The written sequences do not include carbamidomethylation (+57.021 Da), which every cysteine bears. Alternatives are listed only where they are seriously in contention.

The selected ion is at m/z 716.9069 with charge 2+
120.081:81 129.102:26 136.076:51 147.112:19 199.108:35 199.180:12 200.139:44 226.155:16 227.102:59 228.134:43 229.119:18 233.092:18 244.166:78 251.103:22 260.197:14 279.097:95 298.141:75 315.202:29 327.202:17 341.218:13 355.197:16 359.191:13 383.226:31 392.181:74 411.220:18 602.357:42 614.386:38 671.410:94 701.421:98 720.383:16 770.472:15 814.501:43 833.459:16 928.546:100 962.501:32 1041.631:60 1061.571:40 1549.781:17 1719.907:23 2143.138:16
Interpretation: YDILNIVSSLAPK
Est. probability: 99%
Calculated monoisotopic mass: 1431.7973 Da
Explained intensity: 55%
Cleavages seen: 8 of 12
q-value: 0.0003
Measured neutral mass: 1431.799 Da
Residues the ladder does not order: Y1-D2, V7-L10
Matched peaks: 129.102 y1-H2O | 136.076 imm(Y) | 147.112 y1 | 200.139 int LN-CO | 226.155 y2-H2O | 228.134 int LN | 229.119 int DI | 244.166 y2 | 251.103 a2 | 279.097 b2 | 315.202 y3 | 327.202 int NIV | 341.218 int ILN | 359.191 int SSLA | 392.181 b3 | 701.421 y7 | 814.501 y8 | 928.546 y9 | 1041.631 y10

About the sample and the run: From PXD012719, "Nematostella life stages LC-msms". Material from Nematostella vectensis was analysed. Proteolysis: trypsin. The peptides were measured on Q Exactive. Fragment peaks have been charge-reduced to 1+ wherever their charge could be determined.